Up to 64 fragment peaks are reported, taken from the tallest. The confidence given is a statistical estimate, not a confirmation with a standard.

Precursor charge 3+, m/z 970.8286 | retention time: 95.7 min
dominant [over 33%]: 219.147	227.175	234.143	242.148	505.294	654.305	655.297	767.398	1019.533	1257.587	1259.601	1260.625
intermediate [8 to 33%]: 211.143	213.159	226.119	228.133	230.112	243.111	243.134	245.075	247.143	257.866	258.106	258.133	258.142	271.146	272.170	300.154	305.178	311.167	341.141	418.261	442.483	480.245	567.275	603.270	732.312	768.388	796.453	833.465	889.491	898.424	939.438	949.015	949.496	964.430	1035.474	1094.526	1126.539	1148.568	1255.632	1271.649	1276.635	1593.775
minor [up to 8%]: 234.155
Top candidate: LLATQVTSPVLWENTMDLMLSSGFEK [strong, 90%]
Theoretical neutral mass: 2909.4555 Da | Mass error: +2.9 ppm | Backbone bonds with an ion: 8 of 25 | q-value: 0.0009 | Neutral mass: 2909.464 Da
What each peak is: b2 = 227.175, y2-H2O = 258.142, y4 = 480.245, y5 = 567.275, y6 = 654.305, y7 = 767.398, b8-H2O = 796.453, y8 = 898.424, y10 = 1126.539, y11 = 1257.587

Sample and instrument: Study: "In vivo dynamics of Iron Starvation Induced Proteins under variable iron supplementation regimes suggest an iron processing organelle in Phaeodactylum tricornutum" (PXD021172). Sample: Phaeodactylum tricornutum. Sample conditions: material: cells. Proteins were proteolysed with trypsin. The measurements were made on Q Exactive Plus.